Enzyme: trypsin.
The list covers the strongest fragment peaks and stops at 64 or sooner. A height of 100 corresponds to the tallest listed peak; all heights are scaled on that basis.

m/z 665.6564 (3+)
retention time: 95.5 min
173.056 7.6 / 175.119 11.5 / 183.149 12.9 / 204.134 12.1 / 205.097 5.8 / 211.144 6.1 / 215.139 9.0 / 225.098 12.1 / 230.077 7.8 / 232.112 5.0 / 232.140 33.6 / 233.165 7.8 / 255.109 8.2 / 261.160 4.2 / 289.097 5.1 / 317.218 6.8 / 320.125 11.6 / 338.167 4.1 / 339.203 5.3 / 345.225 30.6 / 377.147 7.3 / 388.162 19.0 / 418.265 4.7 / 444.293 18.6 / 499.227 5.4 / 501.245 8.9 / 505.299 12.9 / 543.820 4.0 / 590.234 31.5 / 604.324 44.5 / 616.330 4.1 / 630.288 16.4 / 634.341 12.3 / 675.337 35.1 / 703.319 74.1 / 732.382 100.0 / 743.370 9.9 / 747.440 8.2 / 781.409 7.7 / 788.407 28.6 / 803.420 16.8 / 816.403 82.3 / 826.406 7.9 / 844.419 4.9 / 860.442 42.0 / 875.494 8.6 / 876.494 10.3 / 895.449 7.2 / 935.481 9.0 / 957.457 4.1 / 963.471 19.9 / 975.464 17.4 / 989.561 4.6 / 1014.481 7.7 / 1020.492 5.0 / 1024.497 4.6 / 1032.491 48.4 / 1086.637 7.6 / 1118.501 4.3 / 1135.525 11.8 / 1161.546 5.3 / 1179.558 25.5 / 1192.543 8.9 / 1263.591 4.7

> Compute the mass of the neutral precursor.
Neutral mass: 1993.947 Da; formula: (m/z − 1.00728) × 3.

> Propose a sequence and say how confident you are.
DRGTC(+57.02)ILFGDGAGAC(+57.02)VIGR (0.99)

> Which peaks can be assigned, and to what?
175.119 -> y1+; 232.140 -> y2+; 345.225 -> y3+; 444.293 -> y4+; 604.324 -> y5+; 732.382 -> y7+; 803.420 -> y8+; 860.442 -> y9+; 975.464 -> y10+; 1032.491 -> y11+; 1179.558 -> y12+; 590.234 -> b5+; 703.319 -> b6+; 816.403 -> b7+; 963.471 -> b8+; 1020.492 -> b9+; 1135.525 -> b10+; 1192.543 -> b11+; 1263.591 -> b12+; 957.457 -> y10-H2O+; 1014.481 -> y11-H2O+; 1161.546 -> y12-H2O+; 255.109 -> b2-NH3+; 1118.501 -> b10-NH3+; 788.407 -> a7+; 935.481 -> a8+; 173.056 -> int(GD); 205.097 -> int(FG); 230.077 -> int(GDG); 233.165 -> int(LF-CO); 261.160 -> int(LF); 289.097 -> int(GAC(+57.02)); 320.125 -> int(FGD); 377.147 -> int(FGDG)

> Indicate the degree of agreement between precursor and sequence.
The calculated m/z equals 665.6560; accordingly, the error equals +0.6 ppm.

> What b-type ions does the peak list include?
b5, b6, b7, b8, b9, b10, b11 and b12.

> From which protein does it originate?
Beta-ketoacyl-[acyl-carrier-protein] synthase III (fabH, O24994, Helicobacter pylori), residues 153 to 171.

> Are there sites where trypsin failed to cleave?
1 skipped, after R2.